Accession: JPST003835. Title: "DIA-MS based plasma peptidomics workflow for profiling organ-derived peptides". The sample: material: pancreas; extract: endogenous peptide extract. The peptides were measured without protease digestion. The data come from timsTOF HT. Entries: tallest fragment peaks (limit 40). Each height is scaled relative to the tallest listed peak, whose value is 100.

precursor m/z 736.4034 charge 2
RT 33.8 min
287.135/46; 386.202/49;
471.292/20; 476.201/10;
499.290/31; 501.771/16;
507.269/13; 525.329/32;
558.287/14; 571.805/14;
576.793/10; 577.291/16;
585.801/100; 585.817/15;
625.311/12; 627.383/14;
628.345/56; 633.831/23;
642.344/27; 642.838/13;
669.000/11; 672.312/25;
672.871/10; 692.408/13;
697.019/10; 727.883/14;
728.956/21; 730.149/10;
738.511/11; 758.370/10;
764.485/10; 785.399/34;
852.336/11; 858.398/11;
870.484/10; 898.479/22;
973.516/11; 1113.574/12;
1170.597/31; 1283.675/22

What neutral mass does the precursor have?
1470.792 Da; that is (m/z − 1.00728) times 2.

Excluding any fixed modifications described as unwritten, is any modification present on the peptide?
None to report.

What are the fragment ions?
y9+ (973.516) | b3+ +TGQ (287.135) | b4+ +V (386.202) | b5+ +I (499.290) | b6+ +K (627.383) | b8+ +GW (870.484) | b10+ +DQ (1113.574) | b11+ +G (1170.597) | b11++ (585.801) | b12+ +L (1283.675) | b12++ (642.344) | b11-H2O++ (576.793) | b11-NH3++ (577.291) | b12-NH3++ (633.831) | a5+ (471.292) | prec-NH3++ (727.883)

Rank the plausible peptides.
TGQVIKGWDQGLLG
Confidence: 99%

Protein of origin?
Peptidyl-prolyl cis-trans isomerase FKBP2 (Fkbp2, P45878), residues 80 to 93.

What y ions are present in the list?
y9.

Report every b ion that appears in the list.
b3, b4, b5, b6, b8, b10, b11 and b12.